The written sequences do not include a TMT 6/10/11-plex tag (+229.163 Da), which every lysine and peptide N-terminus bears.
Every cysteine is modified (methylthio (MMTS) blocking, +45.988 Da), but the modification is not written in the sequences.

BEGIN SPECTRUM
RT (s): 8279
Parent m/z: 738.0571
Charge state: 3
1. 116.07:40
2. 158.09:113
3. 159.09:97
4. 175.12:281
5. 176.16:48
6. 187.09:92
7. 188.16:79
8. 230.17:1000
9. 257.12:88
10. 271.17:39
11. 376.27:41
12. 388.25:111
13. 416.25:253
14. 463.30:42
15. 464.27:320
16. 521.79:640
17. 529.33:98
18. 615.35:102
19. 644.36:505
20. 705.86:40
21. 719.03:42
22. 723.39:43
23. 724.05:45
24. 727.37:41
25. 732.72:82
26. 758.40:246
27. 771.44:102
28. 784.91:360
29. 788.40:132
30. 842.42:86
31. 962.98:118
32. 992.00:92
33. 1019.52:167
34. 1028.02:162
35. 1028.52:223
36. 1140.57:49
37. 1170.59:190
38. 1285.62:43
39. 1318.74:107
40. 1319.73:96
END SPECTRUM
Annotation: 230.17 tag ion | 521.79 y10 2+ | 644.36 b3 | 784.91 y15 2+ | 464.27 y9 2+ | 175.12 y1 | 416.25 b1 | 758.40 b4 | 1170.59 b8 | 1019.52 b17 2+ | 962.98 b16 2+ | 158.09 y1-NH3 | 388.25 a1 | 615.35 y6 | 771.44 y8 | 529.33 b2 | 159.09 imm W | 257.12 internal GQA | 842.42 y16 2+ | 1140.57 y11-NH3 | 1285.62 b9 | 271.17 y2-NH3
Top candidate: WIDNPTVDDRGVGQAAIR
Conf.: high
Elemental formula: C93[13C]4H155N28[15N]O30; Calculated monoisotopic mass: 2211.1599 Da; Precursor error: -4.7 ppm; Bond coverage: 10 of 17; Order taken from the database: P5-D8, G11-V12, G13-A16

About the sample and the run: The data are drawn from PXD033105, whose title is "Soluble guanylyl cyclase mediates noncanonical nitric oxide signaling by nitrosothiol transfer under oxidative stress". The study covers Mus musculus and Rattus norvegicus. Proteins were cut into peptides with trypsin. Measured on Q Exactive HF.